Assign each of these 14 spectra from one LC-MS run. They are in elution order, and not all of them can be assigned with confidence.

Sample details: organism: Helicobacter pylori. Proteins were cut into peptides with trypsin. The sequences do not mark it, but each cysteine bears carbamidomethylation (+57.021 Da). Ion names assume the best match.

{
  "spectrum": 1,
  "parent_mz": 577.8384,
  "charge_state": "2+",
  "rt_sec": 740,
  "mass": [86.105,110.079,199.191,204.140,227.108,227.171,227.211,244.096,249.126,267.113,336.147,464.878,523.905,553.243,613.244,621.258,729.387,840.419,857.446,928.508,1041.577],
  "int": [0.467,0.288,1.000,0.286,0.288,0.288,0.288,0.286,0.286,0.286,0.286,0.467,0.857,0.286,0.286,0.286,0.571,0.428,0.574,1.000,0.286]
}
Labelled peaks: {"y6": 729.387, "y7 +Q": 857.446, "y8 +A": 928.508, "y9 +I": 1041.577, "y7-NH3": 840.419}
Peptide call: IIAQNQQIAR (90%)

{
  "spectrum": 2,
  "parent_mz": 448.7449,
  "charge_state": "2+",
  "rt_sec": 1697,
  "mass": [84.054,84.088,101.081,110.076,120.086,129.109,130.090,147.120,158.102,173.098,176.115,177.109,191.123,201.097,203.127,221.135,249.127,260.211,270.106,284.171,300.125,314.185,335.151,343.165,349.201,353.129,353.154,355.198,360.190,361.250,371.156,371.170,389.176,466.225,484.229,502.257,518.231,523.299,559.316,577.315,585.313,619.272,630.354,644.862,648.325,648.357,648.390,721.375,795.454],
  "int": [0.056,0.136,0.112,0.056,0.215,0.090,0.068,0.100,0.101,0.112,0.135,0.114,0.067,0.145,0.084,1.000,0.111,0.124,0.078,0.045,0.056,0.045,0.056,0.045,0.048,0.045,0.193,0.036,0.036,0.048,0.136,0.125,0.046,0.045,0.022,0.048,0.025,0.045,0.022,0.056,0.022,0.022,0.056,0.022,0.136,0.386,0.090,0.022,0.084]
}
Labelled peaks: {"y3 +TIK": 361.250, "y5 +ES": 577.315, "y6 +A": 648.357, "b2 +TF": 249.127, "y5-H2O": 559.316, "y6-H2O": 630.354, "b5-H2O": 518.231, "b6-H2O": 619.272}
Peptide call: TFAESTIK (90%)

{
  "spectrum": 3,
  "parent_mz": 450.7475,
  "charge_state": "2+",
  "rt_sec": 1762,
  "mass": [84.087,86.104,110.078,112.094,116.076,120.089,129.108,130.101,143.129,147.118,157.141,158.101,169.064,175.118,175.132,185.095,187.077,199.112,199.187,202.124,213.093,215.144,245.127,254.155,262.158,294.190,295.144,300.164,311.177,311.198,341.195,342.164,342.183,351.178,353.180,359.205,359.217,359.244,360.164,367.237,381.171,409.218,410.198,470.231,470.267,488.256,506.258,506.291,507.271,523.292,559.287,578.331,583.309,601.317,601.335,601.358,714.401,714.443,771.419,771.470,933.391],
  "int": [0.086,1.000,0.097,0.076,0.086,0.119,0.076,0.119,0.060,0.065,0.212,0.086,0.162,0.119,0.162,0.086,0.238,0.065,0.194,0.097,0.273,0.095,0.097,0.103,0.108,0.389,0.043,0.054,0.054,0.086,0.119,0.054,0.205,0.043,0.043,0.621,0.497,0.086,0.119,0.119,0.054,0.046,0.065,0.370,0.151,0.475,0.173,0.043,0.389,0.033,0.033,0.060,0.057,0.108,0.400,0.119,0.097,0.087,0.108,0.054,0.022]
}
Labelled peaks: {"y1 +R": 175.118, "y3 +PS": 359.205, "y5 +IE": 601.335, "y6 +L": 714.401, "y2-NH3": 245.127, "y3-H2O": 341.195, "y3-NH3": 342.183, "y4-H2O": 470.231, "y5-H2O": 583.309, "b2-H2O": 169.064}
Peptide call: EGLIEPSR (98%)

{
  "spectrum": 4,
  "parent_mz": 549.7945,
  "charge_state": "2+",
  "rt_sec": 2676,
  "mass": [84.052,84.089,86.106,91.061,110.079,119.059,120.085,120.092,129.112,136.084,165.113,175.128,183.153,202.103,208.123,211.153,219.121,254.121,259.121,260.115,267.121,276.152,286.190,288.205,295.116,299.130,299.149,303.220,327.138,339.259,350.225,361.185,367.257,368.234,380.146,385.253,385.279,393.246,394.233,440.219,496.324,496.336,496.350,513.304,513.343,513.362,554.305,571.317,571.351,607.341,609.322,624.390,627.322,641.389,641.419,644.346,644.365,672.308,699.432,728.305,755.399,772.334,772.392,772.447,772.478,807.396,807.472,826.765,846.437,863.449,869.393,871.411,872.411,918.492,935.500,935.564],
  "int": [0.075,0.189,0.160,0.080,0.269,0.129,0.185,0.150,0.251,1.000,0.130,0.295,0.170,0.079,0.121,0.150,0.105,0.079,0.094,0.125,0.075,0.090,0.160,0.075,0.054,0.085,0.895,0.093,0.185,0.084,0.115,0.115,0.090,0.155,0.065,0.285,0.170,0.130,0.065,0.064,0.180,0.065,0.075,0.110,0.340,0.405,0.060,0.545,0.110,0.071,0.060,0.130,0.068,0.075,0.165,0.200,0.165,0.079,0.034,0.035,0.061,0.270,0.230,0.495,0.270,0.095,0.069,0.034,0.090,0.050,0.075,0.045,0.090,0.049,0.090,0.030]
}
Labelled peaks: {"y2 +RK": 303.220, "y4 +PL": 513.343, "y5 +Q": 641.419, "y6 +M": 772.447, "y7 +Y": 935.500, "b2 +YY": 327.138, "y2-NH3": 286.190, "y4-NH3": 496.324, "y5-NH3": 624.390, "y7-NH3": 918.492}
Peptide call: YYMQPLRK (98%)

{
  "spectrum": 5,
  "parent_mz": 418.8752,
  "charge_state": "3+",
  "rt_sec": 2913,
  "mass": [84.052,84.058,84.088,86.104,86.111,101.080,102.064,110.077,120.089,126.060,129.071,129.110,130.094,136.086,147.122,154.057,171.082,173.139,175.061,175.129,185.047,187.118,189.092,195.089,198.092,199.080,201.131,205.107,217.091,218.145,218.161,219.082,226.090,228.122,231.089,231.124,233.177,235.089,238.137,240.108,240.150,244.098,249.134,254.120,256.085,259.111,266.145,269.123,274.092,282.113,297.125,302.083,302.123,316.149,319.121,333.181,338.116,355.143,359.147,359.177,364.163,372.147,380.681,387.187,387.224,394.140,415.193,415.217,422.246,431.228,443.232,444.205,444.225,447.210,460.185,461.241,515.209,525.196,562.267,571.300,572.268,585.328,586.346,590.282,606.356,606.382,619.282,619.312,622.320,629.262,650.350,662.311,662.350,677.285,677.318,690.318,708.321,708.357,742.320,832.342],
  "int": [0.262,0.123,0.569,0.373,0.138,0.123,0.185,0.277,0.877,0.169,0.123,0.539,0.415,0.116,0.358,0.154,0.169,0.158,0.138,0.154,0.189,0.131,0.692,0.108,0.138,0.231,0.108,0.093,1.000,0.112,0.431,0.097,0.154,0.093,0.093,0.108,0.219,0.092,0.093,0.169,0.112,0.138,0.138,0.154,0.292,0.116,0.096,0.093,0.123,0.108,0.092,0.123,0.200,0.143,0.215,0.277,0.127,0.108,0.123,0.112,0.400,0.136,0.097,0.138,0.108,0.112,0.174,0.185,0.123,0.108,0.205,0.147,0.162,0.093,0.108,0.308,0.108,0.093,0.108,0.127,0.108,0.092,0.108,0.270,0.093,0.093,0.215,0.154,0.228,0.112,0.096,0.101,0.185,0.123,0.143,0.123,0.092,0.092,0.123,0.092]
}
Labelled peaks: {"y3 +DAK": 333.181, "y4 +Q": 461.241, "y4 2+": 231.124, "y5 +E": 590.282, "y6 +S": 677.318, "y4-H2O": 443.232, "y7-H2O 2+": 380.681}
Peptide call: SEFLTSEQDAK (90%)

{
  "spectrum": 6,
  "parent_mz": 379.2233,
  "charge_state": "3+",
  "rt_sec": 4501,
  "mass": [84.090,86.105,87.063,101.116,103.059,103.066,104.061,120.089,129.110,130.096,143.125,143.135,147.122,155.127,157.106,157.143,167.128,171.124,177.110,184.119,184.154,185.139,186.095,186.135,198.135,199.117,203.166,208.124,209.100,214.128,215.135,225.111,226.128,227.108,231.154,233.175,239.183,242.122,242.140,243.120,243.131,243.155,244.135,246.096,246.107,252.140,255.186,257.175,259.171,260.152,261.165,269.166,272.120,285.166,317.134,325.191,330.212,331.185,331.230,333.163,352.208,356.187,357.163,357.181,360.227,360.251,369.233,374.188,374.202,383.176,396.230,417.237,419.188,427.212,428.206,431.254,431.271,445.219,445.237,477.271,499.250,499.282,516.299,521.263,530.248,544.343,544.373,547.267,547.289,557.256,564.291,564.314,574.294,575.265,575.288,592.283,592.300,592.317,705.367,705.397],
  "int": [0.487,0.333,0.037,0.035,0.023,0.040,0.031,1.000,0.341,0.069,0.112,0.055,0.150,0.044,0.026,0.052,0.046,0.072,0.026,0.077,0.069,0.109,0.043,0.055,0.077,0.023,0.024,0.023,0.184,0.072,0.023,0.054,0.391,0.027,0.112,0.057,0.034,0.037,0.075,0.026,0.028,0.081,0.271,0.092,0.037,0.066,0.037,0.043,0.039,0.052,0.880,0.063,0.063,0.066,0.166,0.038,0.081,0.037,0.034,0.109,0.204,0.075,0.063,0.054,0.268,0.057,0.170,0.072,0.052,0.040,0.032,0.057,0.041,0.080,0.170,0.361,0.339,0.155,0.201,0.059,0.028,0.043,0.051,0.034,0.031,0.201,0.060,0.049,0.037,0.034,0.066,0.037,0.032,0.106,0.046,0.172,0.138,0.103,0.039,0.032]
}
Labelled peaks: {"y3 +VNK": 360.227, "y4 +A": 431.254, "y5 +L": 544.343, "b3 +KMN": 374.188, "b4 +A": 445.219, "b5 +F": 592.283, "b6 +L": 705.367, "b2-NH3": 243.120, "b3-NH3": 357.163, "b4-H2O": 427.212, "b5-NH3": 575.265, "a5": 564.291}
Peptide call: KMNAFLAVNK (90%)

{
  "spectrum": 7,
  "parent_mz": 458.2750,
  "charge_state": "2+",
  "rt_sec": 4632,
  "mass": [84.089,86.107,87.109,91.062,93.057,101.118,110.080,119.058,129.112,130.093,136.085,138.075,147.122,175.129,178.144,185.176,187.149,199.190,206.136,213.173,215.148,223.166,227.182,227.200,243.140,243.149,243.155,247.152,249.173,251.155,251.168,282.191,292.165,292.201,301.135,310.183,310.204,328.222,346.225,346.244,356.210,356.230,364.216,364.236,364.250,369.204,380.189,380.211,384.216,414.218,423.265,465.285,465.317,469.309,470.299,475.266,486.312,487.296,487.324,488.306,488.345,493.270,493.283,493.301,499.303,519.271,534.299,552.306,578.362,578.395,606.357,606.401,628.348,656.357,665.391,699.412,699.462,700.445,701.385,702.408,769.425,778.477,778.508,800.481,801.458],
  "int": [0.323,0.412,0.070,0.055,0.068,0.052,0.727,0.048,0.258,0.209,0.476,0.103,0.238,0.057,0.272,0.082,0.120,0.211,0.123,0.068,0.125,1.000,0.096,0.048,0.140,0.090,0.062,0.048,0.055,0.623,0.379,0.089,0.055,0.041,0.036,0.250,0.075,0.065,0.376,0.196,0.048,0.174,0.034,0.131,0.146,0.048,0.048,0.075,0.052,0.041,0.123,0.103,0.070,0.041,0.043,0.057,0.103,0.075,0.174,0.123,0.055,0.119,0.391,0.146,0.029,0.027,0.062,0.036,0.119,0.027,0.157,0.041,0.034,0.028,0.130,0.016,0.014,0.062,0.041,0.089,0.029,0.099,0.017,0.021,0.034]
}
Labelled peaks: {"y2 +YK": 310.183, "y3 +L": 423.265, "y4 +E": 552.306, "y5 +I": 665.391, "y6 +L": 778.477, "b2 +HL": 251.155, "b3 +I": 364.236, "b4 +E": 493.283, "b5 +L": 606.357, "b6 +Y": 769.425, "y2-H2O": 292.165, "y4-H2O": 534.299, "b3-H2O": 346.225, "b4-H2O": 475.266, "a4": 465.285}
Peptide call: HLIELYK (99%)

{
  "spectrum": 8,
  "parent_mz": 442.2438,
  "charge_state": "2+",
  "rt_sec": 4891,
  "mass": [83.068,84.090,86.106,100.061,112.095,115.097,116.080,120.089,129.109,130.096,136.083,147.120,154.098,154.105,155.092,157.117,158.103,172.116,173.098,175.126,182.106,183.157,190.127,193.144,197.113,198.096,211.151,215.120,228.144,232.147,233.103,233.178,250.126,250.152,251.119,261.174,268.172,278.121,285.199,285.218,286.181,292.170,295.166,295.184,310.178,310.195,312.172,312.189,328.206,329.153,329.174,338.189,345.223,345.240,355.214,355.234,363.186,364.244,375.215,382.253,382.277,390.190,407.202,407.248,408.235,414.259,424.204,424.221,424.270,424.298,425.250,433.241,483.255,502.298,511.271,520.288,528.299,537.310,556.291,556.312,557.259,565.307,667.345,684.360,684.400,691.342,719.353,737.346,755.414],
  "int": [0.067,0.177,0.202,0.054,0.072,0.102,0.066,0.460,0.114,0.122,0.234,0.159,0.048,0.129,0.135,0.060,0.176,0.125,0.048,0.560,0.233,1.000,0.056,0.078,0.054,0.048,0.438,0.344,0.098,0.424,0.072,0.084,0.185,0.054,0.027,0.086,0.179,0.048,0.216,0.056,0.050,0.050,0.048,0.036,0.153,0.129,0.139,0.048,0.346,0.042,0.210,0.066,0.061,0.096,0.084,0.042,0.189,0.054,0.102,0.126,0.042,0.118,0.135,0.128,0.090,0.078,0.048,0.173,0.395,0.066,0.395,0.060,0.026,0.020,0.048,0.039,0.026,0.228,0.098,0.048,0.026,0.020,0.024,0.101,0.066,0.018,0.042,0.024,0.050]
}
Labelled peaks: {"y2 +YK": 310.178, "y3 +N": 424.221, "y4 +L": 537.310, "y6 +AF": 755.414, "y2-H2O": 292.170, "y3-NH3": 407.202, "y4-NH3": 520.288, "y5-NH3": 667.345, "b5-H2O": 556.291, "b6-H2O": 719.353, "prec-H2O 2+": 433.241}
Peptide call: QAFLNYK (90%)

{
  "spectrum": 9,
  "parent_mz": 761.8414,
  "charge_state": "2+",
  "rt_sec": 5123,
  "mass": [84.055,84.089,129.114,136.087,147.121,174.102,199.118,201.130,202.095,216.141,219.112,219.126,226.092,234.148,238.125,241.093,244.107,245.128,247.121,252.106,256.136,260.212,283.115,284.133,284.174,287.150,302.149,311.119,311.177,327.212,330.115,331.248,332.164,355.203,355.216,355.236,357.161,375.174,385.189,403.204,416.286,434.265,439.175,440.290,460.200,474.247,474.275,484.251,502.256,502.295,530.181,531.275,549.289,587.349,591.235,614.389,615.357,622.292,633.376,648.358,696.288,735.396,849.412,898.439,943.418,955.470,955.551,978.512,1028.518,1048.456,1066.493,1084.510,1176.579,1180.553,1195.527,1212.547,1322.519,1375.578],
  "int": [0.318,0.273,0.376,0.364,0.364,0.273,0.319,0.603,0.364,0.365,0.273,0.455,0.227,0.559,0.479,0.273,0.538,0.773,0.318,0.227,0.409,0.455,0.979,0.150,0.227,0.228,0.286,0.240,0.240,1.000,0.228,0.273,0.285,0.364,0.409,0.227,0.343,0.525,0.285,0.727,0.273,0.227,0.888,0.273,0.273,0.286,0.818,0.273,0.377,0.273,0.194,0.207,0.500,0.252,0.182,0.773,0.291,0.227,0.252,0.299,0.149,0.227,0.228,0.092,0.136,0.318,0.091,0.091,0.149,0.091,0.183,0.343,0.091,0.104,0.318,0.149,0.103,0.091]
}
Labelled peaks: {"y2 +SK": 234.148, "y4 +SI": 434.265, "y5 +D": 549.289, "y6 +V": 648.358, "y7 +S": 735.396, "y8 +Y": 898.439, "y9 +G": 955.470, "y10 +E": 1084.510, "y5-H2O": 531.275, "y10-H2O": 1066.493, "y11-NH3": 1195.527, "a2": 283.115}
Peptide call: M(ox)YQEGYSVDSISK (99%)

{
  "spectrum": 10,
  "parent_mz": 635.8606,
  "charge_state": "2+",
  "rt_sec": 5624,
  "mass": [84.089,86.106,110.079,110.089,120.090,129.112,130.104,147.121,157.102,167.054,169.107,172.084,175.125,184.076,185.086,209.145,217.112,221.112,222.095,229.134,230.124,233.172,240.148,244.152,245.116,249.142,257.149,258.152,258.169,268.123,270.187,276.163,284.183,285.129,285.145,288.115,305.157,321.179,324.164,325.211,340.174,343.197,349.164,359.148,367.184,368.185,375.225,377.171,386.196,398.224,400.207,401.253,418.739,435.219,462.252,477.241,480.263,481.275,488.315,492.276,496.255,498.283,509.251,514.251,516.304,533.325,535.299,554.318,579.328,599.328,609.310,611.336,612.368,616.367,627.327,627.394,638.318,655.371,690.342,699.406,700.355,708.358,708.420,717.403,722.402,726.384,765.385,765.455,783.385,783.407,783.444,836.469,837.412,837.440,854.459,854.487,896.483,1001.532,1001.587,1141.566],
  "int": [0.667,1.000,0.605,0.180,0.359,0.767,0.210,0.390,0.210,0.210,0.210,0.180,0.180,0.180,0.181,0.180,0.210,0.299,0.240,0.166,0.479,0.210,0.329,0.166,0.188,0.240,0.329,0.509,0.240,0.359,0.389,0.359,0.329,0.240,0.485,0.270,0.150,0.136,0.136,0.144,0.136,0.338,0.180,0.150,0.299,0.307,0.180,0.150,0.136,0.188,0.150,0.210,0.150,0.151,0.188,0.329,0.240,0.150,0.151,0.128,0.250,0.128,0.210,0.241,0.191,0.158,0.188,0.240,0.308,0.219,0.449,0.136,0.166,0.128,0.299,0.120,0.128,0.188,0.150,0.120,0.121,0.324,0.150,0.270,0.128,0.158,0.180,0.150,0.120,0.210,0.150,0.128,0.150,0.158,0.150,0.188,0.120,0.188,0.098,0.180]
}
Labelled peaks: {"y3 +VEK": 375.225, "y4 +I": 488.315, "y5 +Q": 616.367, "y6 +T": 717.403, "y7 +H": 854.459, "y8 +F": 1001.532, "b5": 554.318, "b7 +TQ": 783.407, "b8 +I": 896.483, "b9 2+ +V": 498.283, "y5-NH3": 599.328, "y6-H2O": 699.406, "y7-H2O": 836.469, "y7-NH3": 837.440, "y7-H2O 2+": 418.739, "y8-H2O 2+": 492.276, "b7-H2O": 765.385}
Peptide call: GVIFHTQIVEK (90%)

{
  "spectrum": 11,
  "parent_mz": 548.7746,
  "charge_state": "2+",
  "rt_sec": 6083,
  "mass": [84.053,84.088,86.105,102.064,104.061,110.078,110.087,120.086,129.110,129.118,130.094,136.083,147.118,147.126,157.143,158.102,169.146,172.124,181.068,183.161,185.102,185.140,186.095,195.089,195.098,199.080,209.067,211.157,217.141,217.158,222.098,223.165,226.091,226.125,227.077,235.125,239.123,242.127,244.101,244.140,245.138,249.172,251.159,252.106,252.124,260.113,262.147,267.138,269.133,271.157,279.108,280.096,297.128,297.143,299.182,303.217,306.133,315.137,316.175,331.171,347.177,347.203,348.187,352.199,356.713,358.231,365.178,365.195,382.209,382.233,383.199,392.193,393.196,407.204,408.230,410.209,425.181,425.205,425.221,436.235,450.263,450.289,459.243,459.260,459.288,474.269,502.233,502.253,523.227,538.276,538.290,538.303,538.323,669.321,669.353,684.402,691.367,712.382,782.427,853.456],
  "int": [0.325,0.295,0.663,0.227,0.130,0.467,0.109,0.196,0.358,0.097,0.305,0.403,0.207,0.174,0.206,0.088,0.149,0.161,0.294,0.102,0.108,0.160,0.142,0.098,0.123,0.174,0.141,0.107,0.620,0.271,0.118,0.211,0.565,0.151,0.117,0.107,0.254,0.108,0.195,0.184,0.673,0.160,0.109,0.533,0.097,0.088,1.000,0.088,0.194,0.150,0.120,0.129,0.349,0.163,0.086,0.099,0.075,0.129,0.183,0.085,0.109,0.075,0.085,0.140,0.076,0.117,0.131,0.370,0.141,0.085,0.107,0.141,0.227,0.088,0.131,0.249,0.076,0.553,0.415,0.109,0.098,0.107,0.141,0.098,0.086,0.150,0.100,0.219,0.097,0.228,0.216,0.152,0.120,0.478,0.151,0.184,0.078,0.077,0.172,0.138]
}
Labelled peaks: {"y3 +YDK": 425.205, "y4 +I": 538.290, "y5 +M": 669.321, "y6 +I": 782.427, "y7 +A": 853.456, "b3 +ENA": 315.137, "y6-NH3 2+": 383.199, "b4-H2O": 410.209}
Peptide call: ENAIMIYDK (45%); alternatively ENALMIYDK (45%)

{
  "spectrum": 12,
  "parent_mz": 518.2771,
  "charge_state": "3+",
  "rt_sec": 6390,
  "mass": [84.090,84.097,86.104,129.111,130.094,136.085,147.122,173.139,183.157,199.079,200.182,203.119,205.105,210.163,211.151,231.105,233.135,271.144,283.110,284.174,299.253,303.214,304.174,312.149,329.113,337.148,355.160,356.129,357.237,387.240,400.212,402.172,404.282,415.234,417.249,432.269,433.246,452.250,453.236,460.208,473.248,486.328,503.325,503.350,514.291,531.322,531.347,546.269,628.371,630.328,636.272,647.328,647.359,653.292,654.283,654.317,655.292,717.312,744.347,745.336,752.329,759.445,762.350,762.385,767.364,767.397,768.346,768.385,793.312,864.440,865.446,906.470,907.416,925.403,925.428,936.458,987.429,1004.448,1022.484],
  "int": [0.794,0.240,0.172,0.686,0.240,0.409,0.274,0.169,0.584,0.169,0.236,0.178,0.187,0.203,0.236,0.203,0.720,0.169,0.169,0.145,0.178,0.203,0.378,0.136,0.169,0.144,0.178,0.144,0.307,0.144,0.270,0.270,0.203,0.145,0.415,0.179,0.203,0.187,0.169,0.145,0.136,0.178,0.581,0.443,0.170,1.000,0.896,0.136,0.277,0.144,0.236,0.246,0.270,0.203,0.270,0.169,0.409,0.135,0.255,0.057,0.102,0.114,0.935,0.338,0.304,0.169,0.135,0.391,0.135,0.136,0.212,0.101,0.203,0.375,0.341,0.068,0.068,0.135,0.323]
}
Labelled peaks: {"y4": 417.249, "y6 +TE": 647.328, "y7 +D": 762.350, "y8 +Y": 925.428, "y9 +P": 1022.484, "b5": 531.322, "b6 +P": 628.371, "b8 +YD": 906.470, "b12 2+": 654.317, "y4-NH3": 400.212, "y7-H2O": 744.347, "y7-NH3": 745.336, "y8-H2O": 907.416, "y9-H2O": 1004.448, "b2-H2O": 210.163, "b4-NH3": 415.234}
Peptide call: KVFGVPYDTENGVK (90%)

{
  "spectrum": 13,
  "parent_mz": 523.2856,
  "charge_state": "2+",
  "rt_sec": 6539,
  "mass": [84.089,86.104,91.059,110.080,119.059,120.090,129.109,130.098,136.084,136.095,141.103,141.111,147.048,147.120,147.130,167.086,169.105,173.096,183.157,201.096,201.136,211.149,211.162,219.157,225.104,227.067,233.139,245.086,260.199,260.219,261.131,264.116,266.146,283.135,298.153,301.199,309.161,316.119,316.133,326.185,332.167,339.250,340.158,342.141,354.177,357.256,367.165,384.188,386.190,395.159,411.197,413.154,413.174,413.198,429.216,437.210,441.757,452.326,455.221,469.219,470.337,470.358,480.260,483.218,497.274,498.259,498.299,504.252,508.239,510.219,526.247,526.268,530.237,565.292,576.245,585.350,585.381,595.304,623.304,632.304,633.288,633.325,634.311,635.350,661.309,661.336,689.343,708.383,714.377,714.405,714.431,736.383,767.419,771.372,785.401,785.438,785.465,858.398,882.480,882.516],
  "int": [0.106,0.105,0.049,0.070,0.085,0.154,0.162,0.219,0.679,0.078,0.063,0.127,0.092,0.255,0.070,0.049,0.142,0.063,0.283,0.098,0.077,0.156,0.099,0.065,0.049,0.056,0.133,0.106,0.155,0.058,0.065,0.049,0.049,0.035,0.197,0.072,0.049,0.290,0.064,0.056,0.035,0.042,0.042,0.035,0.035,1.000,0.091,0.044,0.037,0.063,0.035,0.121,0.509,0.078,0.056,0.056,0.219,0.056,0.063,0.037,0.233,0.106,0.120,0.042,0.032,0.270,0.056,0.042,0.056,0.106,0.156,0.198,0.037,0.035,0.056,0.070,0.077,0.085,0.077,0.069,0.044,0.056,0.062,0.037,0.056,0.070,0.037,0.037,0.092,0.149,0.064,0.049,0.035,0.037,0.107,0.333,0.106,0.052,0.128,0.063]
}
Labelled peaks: {"y2 +IK": 260.199, "y3 +P": 357.256, "y4 +L": 470.337, "y5 +D": 585.350, "y6 +E": 714.405, "y7 +A": 785.438, "y8 +P": 882.480, "y8 2+": 441.757, "b3 +YPA": 332.167, "b5 +ED": 576.245, "y4-H2O": 452.326, "y7-H2O": 767.419, "int. PAEDLP": 623.304}
Peptide call: YPAEDLPIK (99%)

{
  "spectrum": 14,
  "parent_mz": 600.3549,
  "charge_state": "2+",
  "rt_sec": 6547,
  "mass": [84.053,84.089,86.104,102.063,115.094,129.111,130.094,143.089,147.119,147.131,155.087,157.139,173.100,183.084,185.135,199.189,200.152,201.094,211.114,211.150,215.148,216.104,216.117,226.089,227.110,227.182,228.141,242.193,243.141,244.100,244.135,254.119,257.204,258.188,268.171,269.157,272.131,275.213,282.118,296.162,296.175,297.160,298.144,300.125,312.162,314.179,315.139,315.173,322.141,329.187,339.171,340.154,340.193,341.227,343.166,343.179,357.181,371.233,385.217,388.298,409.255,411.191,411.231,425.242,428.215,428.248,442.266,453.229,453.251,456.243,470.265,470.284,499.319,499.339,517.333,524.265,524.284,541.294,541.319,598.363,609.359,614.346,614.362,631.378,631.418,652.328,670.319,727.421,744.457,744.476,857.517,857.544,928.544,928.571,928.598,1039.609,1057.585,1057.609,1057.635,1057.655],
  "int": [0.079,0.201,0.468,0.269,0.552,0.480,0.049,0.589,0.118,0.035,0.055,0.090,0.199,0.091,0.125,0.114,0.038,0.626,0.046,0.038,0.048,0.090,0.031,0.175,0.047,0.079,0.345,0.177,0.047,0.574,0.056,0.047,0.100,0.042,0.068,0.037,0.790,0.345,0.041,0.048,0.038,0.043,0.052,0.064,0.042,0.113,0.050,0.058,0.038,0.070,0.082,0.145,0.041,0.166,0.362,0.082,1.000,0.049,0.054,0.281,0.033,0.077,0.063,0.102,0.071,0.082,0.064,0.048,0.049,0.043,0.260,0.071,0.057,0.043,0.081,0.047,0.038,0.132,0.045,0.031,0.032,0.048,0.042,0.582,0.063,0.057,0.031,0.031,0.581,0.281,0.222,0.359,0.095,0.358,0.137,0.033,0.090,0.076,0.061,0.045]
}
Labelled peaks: {"y3 +LKK": 388.298, "y4 +E": 517.333, "y5 +N": 631.378, "y6 +I": 744.457, "y7 +I": 857.544, "y8 +A": 928.571, "y9 +E": 1057.635, "b4": 343.166, "b5 +I": 456.243, "y4-H2O": 499.319, "y5-NH3": 614.346, "y6-NH3": 727.421, "y9-H2O": 1039.609, "a5": 428.248}
Peptide call: AAEAIINELKK (99%)